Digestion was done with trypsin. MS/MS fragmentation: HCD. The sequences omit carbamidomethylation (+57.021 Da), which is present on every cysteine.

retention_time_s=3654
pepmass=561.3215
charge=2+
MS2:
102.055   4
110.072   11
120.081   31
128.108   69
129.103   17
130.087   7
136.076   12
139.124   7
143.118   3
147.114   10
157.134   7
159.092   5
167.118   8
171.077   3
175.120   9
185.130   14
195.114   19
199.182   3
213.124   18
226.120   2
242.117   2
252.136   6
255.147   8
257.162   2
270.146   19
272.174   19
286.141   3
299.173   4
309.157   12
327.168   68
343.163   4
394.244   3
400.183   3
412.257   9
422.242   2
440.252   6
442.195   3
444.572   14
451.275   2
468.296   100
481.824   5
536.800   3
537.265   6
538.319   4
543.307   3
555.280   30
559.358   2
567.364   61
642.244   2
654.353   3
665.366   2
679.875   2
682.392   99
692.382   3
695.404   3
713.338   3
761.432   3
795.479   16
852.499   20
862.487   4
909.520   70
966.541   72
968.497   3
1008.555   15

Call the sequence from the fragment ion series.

The 2+ precursor ion, m/z 561.3215, has neutral mass 1120.628 Da.

The y-ion series, read from the C-terminus, with a start of 19.018 (water plus a proton):
y1 175.120: +156.102 = R
y2 272.174: +97.054 = P
y4 468.296: +196.122 = a gap that may be P + V (this step gives no order)
y5 567.364: +99.068 = V
y6 682.392: +115.028 = D
y7 795.479: +113.087 = L/I
y8 852.499: +57.020 = G
y9 909.520: +57.021 = G
y10 966.541: +57.021 = G
Last y ion to MH+: 155.09 = L/I with the terminal +42.01

In the b series, reading runs from the N-terminus and begins at a proton (1.007):
b(n) 213.124: +212.117 = an unresolved gap
b(n) 270.146: +57.022 = G
b(n) 327.168: +57.022 = G
b(n) 440.252: +113.084 = L/I
b(n) 555.280: +115.028 = D
b(n) 654.353: +99.073 = V

Combined: [Acetyl]-LGGGLDV(196.122 Da)PR. These steps give only the mass of each gap. L stands for leucine or isoleucine, which have the same mass.

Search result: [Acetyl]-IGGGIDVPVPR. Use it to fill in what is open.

The gap of 196.122 is PV, calculated 196.121.
Its calculated mass is 1120.624 Da, and the precursor gives 1120.628.

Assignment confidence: firm, 99%
Annotated peaks: y1 +R at 175.12, y2 +P at 272.17, y4 +PV at 468.30, y5 +V at 567.36, y6 +D at 682.39, y7 +I at 795.48, y8 +G at 852.50, y9 +G at 909.52, y10 +G at 966.54, b2 +[Acetyl]-IG at 213.12, b3 +G at 270.15, b4 +G at 327.17, b5 +I at 440.25, b6 +D at 555.28, b7 +V at 654.35, y2-NH3 at 255.15, y6-NH3 at 665.37, b2-H2O at 195.11, b3-H2O at 252.14, b4-H2O at 309.16, b5-H2O at 422.24, b6-H2O at 537.27, a1 at 128.11, a2 at 185.13, a4 at 299.17, a5 at 412.26, internal GID at 286.14, internal GGID at 343.16